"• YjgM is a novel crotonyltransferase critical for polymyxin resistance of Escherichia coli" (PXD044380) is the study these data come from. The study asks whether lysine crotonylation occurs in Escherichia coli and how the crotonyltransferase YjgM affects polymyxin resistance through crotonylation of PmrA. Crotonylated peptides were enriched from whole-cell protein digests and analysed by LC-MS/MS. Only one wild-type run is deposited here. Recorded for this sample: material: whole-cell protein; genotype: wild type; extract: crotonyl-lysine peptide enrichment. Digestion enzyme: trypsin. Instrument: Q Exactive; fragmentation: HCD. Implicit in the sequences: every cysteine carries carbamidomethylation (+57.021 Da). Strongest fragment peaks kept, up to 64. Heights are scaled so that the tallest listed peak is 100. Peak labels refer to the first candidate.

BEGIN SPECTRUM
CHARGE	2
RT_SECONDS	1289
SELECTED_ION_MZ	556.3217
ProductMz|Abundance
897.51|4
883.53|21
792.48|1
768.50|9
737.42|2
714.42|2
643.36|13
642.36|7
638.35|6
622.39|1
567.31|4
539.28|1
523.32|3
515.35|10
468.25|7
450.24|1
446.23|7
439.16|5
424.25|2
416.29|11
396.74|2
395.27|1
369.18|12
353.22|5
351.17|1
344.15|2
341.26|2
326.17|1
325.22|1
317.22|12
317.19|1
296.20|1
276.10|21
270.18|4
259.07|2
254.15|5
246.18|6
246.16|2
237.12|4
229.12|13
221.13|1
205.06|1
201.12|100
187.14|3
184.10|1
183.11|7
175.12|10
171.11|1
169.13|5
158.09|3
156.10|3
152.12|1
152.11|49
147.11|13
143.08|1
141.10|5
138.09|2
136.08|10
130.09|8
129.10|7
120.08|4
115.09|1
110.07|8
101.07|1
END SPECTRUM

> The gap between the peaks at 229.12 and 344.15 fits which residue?
Gap: 115.03 | Match: aspartate (D) | Residue mass: 115.03

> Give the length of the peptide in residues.
Length: 10 residues.

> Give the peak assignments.
147.11 -> y1 +K, 246.18 -> y2 +V, 317.22 -> y3 +A, 416.29 -> y4 +V, 515.35 -> y5 +V, 768.50 -> y7 +GK[Crotonyl], 883.53 -> y8 +D, 229.12 -> b2 +DL, 344.15 -> b3 +D, 129.10 -> y1-H2O, 130.09 -> y1-NH3, 201.12 -> a2, 171.11 -> int(VA), 254.15 -> int(GK[Crotonyl]), 270.18 -> int(VVA), 296.20 -> int(K[Crotonyl]V), 353.22 -> int(GK[Crotonyl]V), 369.18 -> int(DGK[Crotonyl]), 395.27 -> int(K[Crotonyl]VV), 468.25 -> int(DGK[Crotonyl]V)

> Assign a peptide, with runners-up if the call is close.
1. DLDGK[Crotonyl]VVAVK	99%

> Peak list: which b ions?
b2 and b3.

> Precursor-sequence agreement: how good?
The deviation from the calculated m/z of 556.3215 is +0.3 ppm.

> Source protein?
Glutamine-binding periplasmic protein (glnH, P0AEQ5), residues 128 to 137.